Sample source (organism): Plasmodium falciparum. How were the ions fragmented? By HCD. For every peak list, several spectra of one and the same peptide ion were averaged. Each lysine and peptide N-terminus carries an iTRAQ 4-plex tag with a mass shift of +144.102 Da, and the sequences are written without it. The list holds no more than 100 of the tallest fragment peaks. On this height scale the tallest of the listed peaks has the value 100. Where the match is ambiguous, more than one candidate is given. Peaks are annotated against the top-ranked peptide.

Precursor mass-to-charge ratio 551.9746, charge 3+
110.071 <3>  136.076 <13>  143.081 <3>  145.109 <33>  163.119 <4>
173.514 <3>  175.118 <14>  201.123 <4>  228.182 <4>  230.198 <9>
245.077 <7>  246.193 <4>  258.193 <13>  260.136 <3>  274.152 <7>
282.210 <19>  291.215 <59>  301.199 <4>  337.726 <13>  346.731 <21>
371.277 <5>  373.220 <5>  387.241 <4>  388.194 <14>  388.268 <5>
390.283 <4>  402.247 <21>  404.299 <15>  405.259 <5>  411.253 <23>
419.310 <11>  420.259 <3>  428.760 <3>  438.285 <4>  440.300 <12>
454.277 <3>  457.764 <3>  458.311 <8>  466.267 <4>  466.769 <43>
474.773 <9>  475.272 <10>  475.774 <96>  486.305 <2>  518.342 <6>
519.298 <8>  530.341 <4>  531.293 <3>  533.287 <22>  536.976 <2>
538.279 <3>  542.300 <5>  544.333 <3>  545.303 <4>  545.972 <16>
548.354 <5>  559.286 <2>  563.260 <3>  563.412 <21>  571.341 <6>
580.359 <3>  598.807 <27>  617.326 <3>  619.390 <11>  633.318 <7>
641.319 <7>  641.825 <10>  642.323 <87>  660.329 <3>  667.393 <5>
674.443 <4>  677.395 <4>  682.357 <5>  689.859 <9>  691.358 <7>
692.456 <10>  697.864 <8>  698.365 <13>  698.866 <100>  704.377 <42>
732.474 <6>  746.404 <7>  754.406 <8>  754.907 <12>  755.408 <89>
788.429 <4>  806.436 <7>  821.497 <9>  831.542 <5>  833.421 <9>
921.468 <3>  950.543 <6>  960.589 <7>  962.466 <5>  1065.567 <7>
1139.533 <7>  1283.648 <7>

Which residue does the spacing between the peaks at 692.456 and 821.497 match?
Gap of 129.041 observed, consistent with residue mass 129.043 for glutamate (E).

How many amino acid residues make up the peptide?
The peptide is 10 residues long.

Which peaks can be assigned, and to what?
- 698.866: y9 2+
- 475.774: y5 2+
- 642.323: y8 2+
- 291.215: y1
- 466.769: y5-H2O 2+
- 704.377: b5
- 145.109: whole tag
- 598.807: y7 2+
- 411.253: y4 2+
- 533.287: y6 2+
- 402.247: y4-H2O 2+
- 563.412: y2
- 346.731: y3 2+
- 282.210: y2 2+
- 545.972: precursor-H2O 3+
- 258.193: b1
- 337.726: y3-H2O 2+
- 440.300: b3-H2O
- 692.456: y3
- 833.421: b6
- 689.859: y9-H2O 2+
- 230.198: a1
- 821.497: y4
- 458.311: b3
- 633.318: y8-H2O 2+
- 1065.567: y6
- 1283.648: y8
- 245.077: internal-DE
- 950.543: y5
- 571.341: b4-H2O
- 371.277: b2
- 682.357: b9 2+
- 962.466: b7
- 201.123: internal-LS
- 674.443: y3-H2O
- 660.329: internal-EEEK
- 531.293: internal-EEK

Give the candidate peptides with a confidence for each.
ILSMDEEEKK
Probability: 99%
Other contenders: none in contention

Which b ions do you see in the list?
b1, b2, b3, b5, b6, b7 and b9.